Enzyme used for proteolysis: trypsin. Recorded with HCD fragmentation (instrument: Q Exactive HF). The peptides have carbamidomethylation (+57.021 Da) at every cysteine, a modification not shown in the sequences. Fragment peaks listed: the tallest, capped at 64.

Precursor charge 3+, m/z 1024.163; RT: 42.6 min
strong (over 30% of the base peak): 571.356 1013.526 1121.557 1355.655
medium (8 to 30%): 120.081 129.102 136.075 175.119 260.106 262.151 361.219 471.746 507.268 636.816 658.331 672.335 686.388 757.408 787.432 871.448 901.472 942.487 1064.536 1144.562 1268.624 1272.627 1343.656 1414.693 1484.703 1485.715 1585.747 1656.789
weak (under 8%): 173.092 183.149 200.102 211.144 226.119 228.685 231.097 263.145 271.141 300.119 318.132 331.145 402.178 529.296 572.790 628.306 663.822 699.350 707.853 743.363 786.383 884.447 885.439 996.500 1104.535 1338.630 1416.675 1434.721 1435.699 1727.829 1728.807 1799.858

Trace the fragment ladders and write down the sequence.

The precursor has m/z 1024.163 and charge 3+, which gives a neutral mass of 3069.467 Da.

y series from the C-terminal end, starting value H2O + H+ (19.018):
y1 175.119: +156.101 = R
y2 262.151: +87.032 = S
y3 361.219: +99.068 = V
y5 571.356: +210.137 = a gap consistent with L/I + P
y6 686.388: +115.032 = D
y7 787.432: +101.044 = T
y8 901.472: +114.040 = N
y9 1064.536: +163.064 = Y
y10 1121.557: +57.021 = G
y11 1268.624: +147.067 = F
y12 1355.655: +87.031 = S
y13 1484.703: +129.048 = E
y14 1585.747: +101.044 = T
y15 1656.789: +71.042 = A
y16 1727.829: +71.040 = A
The whole peptide (MH+) lies 1342.65 above the last y ion, matching unidentified residues

The b ions, taken from the N-terminus, build up from a proton (1.007):
b? 529.296: +528.289 = unidentified residues
b? 658.331: +129.035 = E
b? 757.408: +99.077 = V
b? 871.448: +114.040 = N
b? 942.487: +71.039 = A
b? 1013.526: +71.039 = A
b? 1144.562: +131.036 = M
b? 1272.627: +128.065 = Q
b? 1343.656: +71.029 = A
b? 1414.693: +71.037 = A
b? 1485.715: +71.022 = A

Putting the steps together: [528.289]EVNAAMQAAATESFGYNTD[210.137]VSR. This is not a full sequence.

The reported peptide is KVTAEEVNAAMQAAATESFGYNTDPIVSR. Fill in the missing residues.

- KVTAE: calculated 528.291, observed 528.289
- PI: calculated 210.137, observed 210.137
The whole peptide comes to 3069.471 Da, against 3069.467 measured.

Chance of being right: 99%
Fragment annotation:
175.119 y1 +R
262.151 y2 +S
361.219 y3 +V
571.356 y5 +PI
686.388 y6 +D
787.432 y7 +T
901.472 y8 +N
1064.536 y9 +Y
1121.557 y10 +G
1268.624 y11 +F
1355.655 y12 +S
1484.703 y13 +E
1585.747 y14 +T
1656.789 y15 +A
1727.829 y16 +A
529.296 b5
658.331 b6 +E
757.408 b7 +V
871.448 b8 +N
942.487 b9 +A
471.746 b9^2+
1013.526 b10 +A
507.268 b10^2+
1144.562 b11 +M
572.790 b11^2+
1272.627 b12 +Q
636.816 b12^2+
1343.656 b13 +A
672.335 b13^2+
1414.693 b14 +A
707.853 b14^2+
1485.715 b15 +A
743.363 b15^2+
884.447 y8-NH3
1104.535 y10-NH3
1338.630 y12-NH3
211.144 b2-NH3
996.500 b10-NH3
628.306 b12-NH3^2+
663.822 b13-NH3^2+
699.350 b14-NH3^2+
173.092 int(TA)
200.102 int(QA)
231.097 int(TE)
260.106 int(MQ)
271.141 int(QAA)
331.145 int(AMQ)
402.178 int(AAMQ)
120.081 Imm-F
136.075 Imm-Y